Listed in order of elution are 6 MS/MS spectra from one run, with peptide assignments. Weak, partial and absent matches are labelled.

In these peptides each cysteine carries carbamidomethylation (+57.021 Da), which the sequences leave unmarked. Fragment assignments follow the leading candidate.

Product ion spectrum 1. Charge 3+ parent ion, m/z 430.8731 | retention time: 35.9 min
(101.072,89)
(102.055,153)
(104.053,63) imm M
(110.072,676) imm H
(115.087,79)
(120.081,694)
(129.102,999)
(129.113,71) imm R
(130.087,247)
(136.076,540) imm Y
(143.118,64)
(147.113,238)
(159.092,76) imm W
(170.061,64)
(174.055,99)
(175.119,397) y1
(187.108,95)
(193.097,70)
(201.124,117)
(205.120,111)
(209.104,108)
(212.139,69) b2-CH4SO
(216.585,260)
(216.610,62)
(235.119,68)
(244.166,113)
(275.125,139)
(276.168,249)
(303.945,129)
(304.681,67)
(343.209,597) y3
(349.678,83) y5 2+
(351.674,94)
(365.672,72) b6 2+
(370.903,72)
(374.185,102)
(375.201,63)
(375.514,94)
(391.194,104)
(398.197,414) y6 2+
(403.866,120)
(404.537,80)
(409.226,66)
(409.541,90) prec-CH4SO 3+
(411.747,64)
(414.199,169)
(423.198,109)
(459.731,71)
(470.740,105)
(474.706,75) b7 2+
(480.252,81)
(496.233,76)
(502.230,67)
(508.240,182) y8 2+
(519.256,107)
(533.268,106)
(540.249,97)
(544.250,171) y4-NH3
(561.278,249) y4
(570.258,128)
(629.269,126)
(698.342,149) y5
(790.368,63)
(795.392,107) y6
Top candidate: M(+15.99)KGYPHW(+31.99)PAR
Confidence in the match: high
Competing matches: none
Mods: oxidation on M1 and dioxidation on W7; Explained intensity: 39%; Backbone bonds with an ion: 6 of 9; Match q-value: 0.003; Observed mass: 1289.597 Da; Order not fixed by the main ion series: M1-K2, G3-Y4, P8-A9

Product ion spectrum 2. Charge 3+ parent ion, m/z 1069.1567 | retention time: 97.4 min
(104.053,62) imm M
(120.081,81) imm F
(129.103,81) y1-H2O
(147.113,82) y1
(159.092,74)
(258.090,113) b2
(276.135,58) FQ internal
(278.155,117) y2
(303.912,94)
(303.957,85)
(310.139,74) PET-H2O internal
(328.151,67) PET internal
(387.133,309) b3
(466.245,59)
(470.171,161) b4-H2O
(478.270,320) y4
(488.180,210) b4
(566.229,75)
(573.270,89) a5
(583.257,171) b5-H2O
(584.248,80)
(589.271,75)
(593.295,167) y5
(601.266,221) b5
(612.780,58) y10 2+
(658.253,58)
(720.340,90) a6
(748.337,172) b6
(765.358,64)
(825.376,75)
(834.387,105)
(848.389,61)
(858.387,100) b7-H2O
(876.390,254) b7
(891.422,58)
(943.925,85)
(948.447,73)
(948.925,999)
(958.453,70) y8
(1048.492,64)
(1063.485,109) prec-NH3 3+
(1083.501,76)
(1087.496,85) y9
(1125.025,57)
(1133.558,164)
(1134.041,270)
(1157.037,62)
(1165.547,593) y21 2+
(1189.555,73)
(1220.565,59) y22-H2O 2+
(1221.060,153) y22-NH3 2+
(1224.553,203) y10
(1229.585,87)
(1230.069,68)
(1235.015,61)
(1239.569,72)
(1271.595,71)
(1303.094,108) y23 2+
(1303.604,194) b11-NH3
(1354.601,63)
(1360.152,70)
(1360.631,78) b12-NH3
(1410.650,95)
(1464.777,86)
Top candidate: CPETLFQPSFIGM(+15.99)ESAGIHETTYN(+0.98)SIMK
Confidence in the match: moderate
Competing matches: CPETLFQP(+15.99)SFIGMESAGIHETTYN(+0.98)SIMK - very low
Observed mass: 3204.448 Da

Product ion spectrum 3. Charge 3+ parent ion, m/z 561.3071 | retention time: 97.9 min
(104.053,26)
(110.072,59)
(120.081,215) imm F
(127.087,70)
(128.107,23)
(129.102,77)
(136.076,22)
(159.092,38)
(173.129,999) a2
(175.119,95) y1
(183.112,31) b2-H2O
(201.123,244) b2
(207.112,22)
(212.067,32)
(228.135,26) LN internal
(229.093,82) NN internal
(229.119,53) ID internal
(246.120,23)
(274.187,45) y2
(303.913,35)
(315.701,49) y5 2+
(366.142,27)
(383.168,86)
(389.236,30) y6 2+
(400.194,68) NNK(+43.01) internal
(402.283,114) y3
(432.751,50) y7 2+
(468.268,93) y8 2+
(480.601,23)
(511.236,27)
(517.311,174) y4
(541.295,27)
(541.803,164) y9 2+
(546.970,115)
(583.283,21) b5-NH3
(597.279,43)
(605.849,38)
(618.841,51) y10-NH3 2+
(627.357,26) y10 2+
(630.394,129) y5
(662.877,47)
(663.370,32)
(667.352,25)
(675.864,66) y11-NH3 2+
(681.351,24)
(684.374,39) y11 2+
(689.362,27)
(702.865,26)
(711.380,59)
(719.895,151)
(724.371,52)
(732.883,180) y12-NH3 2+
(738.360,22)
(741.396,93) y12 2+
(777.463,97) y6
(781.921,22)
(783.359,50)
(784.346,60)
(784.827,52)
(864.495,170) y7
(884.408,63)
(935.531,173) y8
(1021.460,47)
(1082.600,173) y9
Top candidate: SLNNK(+43.01)FASFIDKVR
Confidence in the match: high
Competing matches: none
Mods: carbamylation on K5; Explained intensity: 70%; Backbone bonds with an ion: 12 of 13; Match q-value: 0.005; Source protein: Keratin, type II cytoskeletal 8 (Krt8, P11679); Organism: Mus musculus; Observed mass: 1680.899 Da; Order not fixed by the main ion series: S1-L2

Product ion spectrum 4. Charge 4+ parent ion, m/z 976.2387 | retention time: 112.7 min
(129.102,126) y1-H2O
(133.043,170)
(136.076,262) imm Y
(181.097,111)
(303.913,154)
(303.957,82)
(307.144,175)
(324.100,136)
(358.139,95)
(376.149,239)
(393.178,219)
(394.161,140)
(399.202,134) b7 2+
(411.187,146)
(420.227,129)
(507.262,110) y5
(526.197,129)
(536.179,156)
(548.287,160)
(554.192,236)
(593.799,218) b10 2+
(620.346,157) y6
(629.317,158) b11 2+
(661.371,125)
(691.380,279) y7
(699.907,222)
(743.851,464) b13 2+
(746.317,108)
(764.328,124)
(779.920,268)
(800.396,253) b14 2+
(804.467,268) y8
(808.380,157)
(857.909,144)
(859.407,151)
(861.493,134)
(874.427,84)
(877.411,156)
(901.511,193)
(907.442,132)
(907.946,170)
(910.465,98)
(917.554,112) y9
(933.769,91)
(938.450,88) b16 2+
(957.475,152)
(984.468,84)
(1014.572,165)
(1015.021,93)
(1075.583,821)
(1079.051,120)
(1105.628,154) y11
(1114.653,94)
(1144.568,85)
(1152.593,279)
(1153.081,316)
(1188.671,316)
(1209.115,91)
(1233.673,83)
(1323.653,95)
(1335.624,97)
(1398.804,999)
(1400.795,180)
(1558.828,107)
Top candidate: YGVKPHDIFEANDLFENTNH(+15.99)TQVQ(-17.03)STLLALASMAK
Confidence in the match: low
Competing matches: none
Observed mass: 3900.926 Da

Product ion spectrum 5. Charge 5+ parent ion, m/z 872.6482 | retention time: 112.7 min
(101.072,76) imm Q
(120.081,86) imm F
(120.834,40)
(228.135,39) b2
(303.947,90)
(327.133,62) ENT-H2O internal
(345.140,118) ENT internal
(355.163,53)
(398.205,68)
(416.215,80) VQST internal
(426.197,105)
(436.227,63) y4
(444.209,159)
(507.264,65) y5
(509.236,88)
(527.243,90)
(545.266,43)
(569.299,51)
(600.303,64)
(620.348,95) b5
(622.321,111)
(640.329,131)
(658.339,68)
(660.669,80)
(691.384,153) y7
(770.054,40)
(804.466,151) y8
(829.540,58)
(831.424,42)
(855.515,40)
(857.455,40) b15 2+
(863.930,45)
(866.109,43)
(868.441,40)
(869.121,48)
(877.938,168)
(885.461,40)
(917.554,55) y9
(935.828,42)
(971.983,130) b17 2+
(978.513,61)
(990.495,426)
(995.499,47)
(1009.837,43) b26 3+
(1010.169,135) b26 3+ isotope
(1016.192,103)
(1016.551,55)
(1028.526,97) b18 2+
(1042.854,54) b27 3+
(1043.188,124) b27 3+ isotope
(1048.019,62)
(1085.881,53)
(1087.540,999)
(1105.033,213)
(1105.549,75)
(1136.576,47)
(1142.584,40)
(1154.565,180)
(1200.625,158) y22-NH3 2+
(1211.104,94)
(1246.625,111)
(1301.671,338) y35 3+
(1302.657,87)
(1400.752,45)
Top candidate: (+43.01)-AITKYGVKPHDIFEANDLFENTNHTQVQSTLLALASMAK
Confidence in the match: very low
Competing matches: AITK(+43.01)YGVKPHDIFEANDLFENTNHTQVQSTLLALASMAK - very low
Observed mass: 4358.205 Da

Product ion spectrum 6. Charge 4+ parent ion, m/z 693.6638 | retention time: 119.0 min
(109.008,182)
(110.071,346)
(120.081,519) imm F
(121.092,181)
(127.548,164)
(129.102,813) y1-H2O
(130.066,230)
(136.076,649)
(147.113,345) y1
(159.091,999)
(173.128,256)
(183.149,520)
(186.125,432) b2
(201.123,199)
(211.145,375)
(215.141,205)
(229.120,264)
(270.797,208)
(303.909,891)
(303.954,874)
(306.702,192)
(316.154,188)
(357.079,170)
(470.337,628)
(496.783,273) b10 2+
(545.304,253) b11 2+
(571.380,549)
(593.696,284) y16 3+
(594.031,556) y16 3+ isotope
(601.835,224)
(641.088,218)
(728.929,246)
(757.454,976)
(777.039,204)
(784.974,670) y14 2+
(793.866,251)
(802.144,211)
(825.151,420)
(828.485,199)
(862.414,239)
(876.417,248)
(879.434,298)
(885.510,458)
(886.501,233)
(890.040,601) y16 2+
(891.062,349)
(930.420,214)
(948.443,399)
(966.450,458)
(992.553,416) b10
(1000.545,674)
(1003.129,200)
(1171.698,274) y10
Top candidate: GKLPPGPTPFPIIGNILQIDIKNISK selected as M+1
Confidence in the match: low
Competing matches: none
Observed mass: 2770.626 Da (M+1 peak)

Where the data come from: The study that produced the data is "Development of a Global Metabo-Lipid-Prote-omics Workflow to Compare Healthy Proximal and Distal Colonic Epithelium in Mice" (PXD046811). The sample material stems from Mus musculus. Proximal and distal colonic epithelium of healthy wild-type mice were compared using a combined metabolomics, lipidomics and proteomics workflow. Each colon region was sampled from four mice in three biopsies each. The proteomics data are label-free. Experimental condition: genotype: wild type; health: healthy. Digestion protease: trypsin. Acquired on Q Exactive HF-X with HCD.